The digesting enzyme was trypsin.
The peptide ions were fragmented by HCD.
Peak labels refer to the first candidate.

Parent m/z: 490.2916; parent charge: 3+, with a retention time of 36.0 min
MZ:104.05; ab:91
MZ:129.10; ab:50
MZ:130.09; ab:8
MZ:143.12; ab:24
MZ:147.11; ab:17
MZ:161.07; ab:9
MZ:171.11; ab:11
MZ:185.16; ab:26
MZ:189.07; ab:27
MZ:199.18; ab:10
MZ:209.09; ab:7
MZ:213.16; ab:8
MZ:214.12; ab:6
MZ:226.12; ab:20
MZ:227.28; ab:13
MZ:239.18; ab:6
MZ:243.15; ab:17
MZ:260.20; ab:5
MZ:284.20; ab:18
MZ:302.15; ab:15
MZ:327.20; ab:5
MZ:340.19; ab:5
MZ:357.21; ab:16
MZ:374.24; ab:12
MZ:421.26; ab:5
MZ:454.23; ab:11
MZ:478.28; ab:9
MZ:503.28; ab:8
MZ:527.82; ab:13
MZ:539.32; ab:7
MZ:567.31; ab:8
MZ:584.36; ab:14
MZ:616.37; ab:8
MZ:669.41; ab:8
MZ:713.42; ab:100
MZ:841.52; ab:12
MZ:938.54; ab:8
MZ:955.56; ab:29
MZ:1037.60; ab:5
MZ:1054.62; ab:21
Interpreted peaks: 147.11 = y(1)+ | 260.20 = y(2)+ | 374.24 = y(3)+ | 503.28 = y(4)+ | 616.37 = y(5)+ | 713.42 = y(6)+ | 357.21 = y(6)++ | 841.52 = y(7)+ | 421.26 = y(7)++ | 955.56 = y(8)+ | 478.28 = y(8)++ | 1054.62 = y(9)+ | 527.82 = y(9)++ | 584.36 = y(10)++ | 669.41 = y(12)++ | 189.07 = b(2)+ | 302.15 = b(3)+ | 129.10 = y(1)-H2O+ | 130.09 = y(1)-NH3+ | 938.54 = y(8)-NH3+ | 1037.60 = y(9)-NH3+ | 161.07 = a(2)+ | 143.12 = GI-CO internal | 171.11 = GI internal | 185.16 = IV-CO internal | 213.16 = IV internal | 214.12 = VN internal | 243.15 = NK internal | 284.20 = GII internal | 327.20 = IVN internal | 340.19 = PLE internal | 454.23 = PLEN internal | 567.31 = PLENL internal | 104.05 = imm M
Call: MGIIVNKPLENLK (0.99)
Modifications: none
Formula: C66H117N17O18S
Explained intensity: 91%
Cleavages seen: 12 of 12
Specificity: one end was not made by the enzyme
Order not fixed by the main ion series: none